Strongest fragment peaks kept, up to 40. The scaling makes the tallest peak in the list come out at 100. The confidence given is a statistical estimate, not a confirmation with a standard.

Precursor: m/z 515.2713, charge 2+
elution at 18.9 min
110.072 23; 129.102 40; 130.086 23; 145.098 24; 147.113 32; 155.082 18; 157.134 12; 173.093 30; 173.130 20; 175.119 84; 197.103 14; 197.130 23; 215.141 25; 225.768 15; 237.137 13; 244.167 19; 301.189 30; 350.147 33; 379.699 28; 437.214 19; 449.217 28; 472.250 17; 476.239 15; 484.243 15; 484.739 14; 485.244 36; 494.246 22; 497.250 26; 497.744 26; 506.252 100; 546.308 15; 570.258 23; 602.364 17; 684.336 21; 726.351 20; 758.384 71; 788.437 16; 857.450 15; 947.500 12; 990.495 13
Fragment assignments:
147.11  y1 +K
546.31  y4 +HVY
758.38  y6 +PD
379.70  y6(2+)
857.45  y7 +V
173.09  b2 +AT
484.24  b5 +VPD
129.10  y1-H2O
130.09  y1-NH3
155.08  b2-H2O
145.10  a2
244.17  a3
350.15  internal PDH
449.22  internal VPDH
110.07  H immonium
Candidate: ATVPDHVYK
How sure: probable
Formula: C47H72N12O14; Explained intensity: 40%; Cleavages seen: 4 of 8; Measured neutral mass: 1028.528 Da; Residues whose order the peaks leave open: A1-T2, P4-D5, H6-Y8

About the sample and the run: Peptides were generated by digestion with trypsin. The fragments were produced by HCD.